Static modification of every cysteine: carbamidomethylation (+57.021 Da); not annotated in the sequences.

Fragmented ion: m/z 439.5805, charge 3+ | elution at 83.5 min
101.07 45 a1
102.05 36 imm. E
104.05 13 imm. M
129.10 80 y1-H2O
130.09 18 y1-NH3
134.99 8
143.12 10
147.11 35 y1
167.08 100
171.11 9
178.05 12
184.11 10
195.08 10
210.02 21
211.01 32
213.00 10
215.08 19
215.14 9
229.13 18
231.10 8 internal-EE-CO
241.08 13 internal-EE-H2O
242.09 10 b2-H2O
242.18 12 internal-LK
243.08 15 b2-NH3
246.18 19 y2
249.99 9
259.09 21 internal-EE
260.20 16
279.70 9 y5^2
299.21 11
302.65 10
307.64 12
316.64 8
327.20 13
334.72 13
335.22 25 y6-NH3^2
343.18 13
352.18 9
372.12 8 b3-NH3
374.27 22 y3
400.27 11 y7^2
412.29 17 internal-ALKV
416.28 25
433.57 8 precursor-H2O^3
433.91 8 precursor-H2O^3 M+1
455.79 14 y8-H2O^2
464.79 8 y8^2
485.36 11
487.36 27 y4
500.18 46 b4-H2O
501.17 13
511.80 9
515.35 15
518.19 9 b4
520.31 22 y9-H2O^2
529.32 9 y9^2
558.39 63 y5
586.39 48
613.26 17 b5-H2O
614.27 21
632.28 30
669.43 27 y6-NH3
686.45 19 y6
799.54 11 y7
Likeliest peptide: QMEELQALKVK [almost certain, 99%]
Elemental formula: C57H101N15O18S; Share of listed intensity explained: 56%; Order not fixed by the main ion series: Q1-M2
Likely co-fragmented peptide: DMRQTVAVGVIK [z=3] - y2 260.20, y4 416.28, y5 515.35, y6 586.39, b5 632.28

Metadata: Organisms in this study: Homo sapiens and Mus musculus. The peptides come from proteins digested with trypsin. The instrument used was Q Exactive.